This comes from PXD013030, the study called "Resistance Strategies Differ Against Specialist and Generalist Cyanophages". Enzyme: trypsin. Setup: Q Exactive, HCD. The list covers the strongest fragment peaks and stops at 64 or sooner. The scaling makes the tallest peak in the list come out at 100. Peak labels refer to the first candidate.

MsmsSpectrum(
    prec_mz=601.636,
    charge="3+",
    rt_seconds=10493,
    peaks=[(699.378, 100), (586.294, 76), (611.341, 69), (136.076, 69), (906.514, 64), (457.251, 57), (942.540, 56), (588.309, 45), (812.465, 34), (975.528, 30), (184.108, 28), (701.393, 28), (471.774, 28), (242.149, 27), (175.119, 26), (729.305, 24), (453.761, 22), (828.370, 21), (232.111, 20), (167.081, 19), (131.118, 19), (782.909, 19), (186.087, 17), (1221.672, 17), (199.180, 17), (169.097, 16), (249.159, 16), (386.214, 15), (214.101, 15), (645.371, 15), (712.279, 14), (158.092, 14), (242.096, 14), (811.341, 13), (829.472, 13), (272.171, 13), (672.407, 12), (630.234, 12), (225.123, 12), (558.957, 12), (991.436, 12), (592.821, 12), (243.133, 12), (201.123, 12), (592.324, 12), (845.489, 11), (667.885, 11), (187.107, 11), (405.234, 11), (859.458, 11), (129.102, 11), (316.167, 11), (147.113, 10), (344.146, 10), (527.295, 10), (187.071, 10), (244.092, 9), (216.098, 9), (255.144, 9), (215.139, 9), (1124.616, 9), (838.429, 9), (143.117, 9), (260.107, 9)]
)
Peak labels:
- y6, 699.378
- y5, 586.294
- imm. Y, 136.076
- y4, 457.251
- y7, 812.465
- y8, 975.528
- y1, 175.119
- b7, 729.305
- b8, 828.370
- b2, 186.087
- y3, 386.214
- b7-NH3, 712.279
- a2, 158.092
- b8-NH3, 811.341
- y2, 272.171
- b6, 630.234
- internal IE-H2O, 225.123
- b9, 991.436
- internal IE, 243.133
- internal EG, 187.071
- y2-NH3, 255.144
- internal IE-CO, 215.139
First choice: NAEGEEVVYIIEANPR (99%)
PTMs: none; Calculated monoisotopic mass: 1801.8846 Da; Intensity explained: 43%; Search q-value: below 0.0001; Stretches of unproven order: N1-A2, E3-E6